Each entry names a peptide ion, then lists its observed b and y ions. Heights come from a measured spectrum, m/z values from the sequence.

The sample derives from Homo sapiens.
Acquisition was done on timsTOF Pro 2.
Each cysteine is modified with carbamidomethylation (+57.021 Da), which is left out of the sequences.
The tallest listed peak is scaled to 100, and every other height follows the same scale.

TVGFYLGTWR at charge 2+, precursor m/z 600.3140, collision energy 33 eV
258.145	100	b3
519.267	43	y4
568.277	44	b5
632.352	64	y5
795.415	94	y6
942.483	53	y7
999.505	100	y8

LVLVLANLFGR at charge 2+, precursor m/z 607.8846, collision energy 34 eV
326.244	56	b3
538.396	43	b5
606.336	100	y5
677.373	20	y6
790.457	32	y7
889.525	63	y8
1002.609	15	y9

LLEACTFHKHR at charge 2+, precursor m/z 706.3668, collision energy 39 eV
427.255	43	b4
440.273	55	y3
577.332	25	y4
688.333	36	b6
724.400	48	y5
825.448	100	y6
972.461	45	b8
985.478	55	y7
1056.516	72	y8
1185.558	30	y9
1298.642	76	y10

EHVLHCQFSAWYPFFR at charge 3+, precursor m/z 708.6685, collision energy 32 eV
283.658	71	y4 2+
452.708	47	b7 2+
458.229	49	y6 2+
526.243	58	b8 2+
566.309	47	y4
569.759	46	b9 2+
605.277	42	b10 2+
616.320	56	b5
698.317	39	b11 2+
729.372	69	y5
754.843	49	y11 2+
779.848	33	b12 2+
823.372	47	y12 2+
828.375	51	b13 2+
904.409	38	b7
915.451	100	y6
929.448	46	y14 2+
986.488	49	y7
1073.520	10	y8
1209.547	16	b10
1220.589	22	y9
1348.647	24	y10

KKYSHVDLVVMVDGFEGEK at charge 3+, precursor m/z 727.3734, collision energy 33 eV
322.679	4	b5 2+
372.214	42	b6 2+
429.727	68	b7 2+
462.219	38	y4
486.269	67	b8 2+
506.226	21	y9 2+
535.803	48	b9 2+
555.760	29	y10 2+
585.338	47	b10 2+
644.352	52	b5
650.858	100	b11 2+
666.309	16	y6
700.392	55	b12 2+
719.350	46	y13 2+
743.420	29	b6
757.905	43	b13 2+
781.336	42	y7
858.447	13	b7
859.950	36	b15 2+
880.405	24	y8
880.930	45	y16 2+
971.531	31	b8
1011.445	46	y9
1026.509	17	y18 2+
1070.599	14	b9
1110.514	39	y10
1169.668	4	b10
1209.582	48	y11
1300.708	11	b11

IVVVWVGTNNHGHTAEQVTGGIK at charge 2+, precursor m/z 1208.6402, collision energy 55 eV
312.228	75	b3
374.240	59	y4
411.297	76	b4
475.287	40	y5
597.376	58	b5
696.444	84	b6
702.414	61	y7
902.494	100	y9
1003.542	45	y10
1082.599	99	b10
1197.622	61	y12
1219.658	9	b11
1334.681	37	y13
1448.724	82	y14

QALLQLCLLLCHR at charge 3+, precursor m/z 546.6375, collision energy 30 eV
426.271	67	b4
472.209	100	y3
542.791	91	y8 2+
554.330	70	b5
585.293	89	y4
606.821	75	y9 2+
663.363	72	y10 2+
667.414	61	b6
698.377	50	y5
719.905	81	y11 2+
811.461	86	y6
827.444	41	b7
971.491	50	y7
1084.575	50	y8
1212.634	42	y9

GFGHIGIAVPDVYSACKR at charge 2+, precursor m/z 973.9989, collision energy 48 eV
399.178	33	b4
512.262	30	b5
534.282	53	y4
569.283	29	b6
621.314	38	y5
682.367	43	b7
753.404	22	b8
784.377	42	y6
852.473	55	b9
883.445	4	y7
949.525	21	b10
998.472	46	y8
1064.552	32	b11
1095.525	100	y9
1163.621	22	b12
1194.594	18	y10
1265.631	26	y11
1326.684	32	b13
1378.715	33	y12
1435.736	15	y13

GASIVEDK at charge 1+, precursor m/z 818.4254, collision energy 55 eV
329.182	70	b4
391.182	59	y3
428.250	59	b5
490.251	98	y4
603.335	85	y5
672.320	57	b7
690.367	100	y6

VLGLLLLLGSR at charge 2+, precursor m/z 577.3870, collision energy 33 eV
319.172	70	y3
383.265	81	b4
545.341	69	y5
609.433	55	b6
658.425	47	y6
771.509	100	y7
884.593	54	y8
941.614	24	y9
1054.698	56	y10

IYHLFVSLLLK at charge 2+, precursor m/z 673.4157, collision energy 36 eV
414.214	64	b3
486.365	48	y4
527.298	52	b4
573.397	81	y5
672.465	60	y6
674.366	37	b5
773.434	28	b6
819.534	57	y7
860.466	20	b7
932.618	100	y8
973.551	34	b8
1069.677	25	y9
1086.635	37	b9
1199.719	11	b10

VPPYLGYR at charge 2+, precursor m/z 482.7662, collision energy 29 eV
338.182	14	y2
395.204	14	y3
508.288	15	y4
671.351	29	y5
768.404	100	y6
865.457	25	y7

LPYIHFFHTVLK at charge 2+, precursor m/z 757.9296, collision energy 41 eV
359.265	89	y3
374.207	71	b3
487.292	66	b4
597.372	70	y5
624.350	60	b5
744.440	49	y6
771.419	43	b6
891.509	100	y7
918.487	72	b7
1028.568	38	y8
1055.546	58	b8
1156.594	30	b9
1255.662	59	b10
1304.715	55	y10

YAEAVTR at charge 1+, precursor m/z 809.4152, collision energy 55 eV
235.108	72	b2
364.150	94	b3
435.187	94	b4
446.272	27	y4
534.256	100	b5
575.315	11	y5
646.352	33	y6